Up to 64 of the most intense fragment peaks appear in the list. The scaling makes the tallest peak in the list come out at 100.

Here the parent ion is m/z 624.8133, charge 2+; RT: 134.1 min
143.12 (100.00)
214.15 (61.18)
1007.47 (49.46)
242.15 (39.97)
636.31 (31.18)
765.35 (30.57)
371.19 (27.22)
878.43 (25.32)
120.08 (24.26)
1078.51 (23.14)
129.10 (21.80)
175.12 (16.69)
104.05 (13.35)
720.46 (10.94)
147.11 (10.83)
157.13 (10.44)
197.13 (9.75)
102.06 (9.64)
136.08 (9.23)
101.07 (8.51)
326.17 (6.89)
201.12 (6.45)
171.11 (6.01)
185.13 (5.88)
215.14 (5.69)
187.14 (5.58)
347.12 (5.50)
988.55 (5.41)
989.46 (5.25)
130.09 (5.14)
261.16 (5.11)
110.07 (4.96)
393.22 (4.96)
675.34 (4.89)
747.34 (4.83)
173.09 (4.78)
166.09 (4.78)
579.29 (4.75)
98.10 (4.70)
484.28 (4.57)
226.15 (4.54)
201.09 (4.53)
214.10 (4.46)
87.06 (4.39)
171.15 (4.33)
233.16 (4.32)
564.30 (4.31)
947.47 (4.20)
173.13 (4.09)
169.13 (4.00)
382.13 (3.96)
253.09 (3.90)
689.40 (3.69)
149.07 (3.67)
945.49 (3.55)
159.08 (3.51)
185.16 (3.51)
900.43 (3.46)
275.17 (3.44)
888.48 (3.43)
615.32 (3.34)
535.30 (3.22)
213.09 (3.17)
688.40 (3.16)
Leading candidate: [+57.0215]-LAELEGGEAFR - 80%
Observed mass: 1247.612 Da
Assignments: 143.12 -> a1, 214.15 -> a2, 1007.47 -> y9, 242.15 -> b2, 636.31 -> y6, 765.35 -> y7, 371.19 -> b3, 878.43 -> y8, 120.08 -> Imm-F, 1078.51 -> y10, 175.12 -> y1, 102.06 -> Imm-E, 171.11 -> b1, 989.46 -> y9-H2O, 393.22 -> y3, 747.34 -> y7-H2O, 173.09 -> int. AE-CO, 484.28 -> b4, 201.09 -> int. AE

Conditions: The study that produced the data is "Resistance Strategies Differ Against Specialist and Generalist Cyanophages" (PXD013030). Sample details: organism: Synechococcus; treatment: cyanophage infection. The peptides result from digestion with trypsin. Mass spectrometer: Q Exactive. Fragmentation method: HCD.